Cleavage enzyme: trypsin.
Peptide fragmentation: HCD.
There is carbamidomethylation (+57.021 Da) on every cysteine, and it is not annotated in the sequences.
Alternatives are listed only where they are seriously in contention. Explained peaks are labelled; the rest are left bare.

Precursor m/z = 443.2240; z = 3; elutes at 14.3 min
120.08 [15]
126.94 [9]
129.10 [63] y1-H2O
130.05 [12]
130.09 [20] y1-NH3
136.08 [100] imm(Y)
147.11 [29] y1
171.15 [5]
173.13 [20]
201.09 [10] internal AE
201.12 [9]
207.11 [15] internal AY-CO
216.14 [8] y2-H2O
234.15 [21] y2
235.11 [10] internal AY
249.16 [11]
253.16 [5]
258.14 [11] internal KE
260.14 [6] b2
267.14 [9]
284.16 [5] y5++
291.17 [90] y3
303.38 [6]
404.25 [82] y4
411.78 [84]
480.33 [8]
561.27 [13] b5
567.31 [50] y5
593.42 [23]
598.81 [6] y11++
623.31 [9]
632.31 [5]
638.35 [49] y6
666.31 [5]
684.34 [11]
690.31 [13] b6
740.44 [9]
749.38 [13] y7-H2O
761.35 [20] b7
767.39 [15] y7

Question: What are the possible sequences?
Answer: MKETAEAYLGSK (confidence 0.99)

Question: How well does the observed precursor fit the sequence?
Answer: The expected m/z is 443.2236, making the error +0.9 ppm.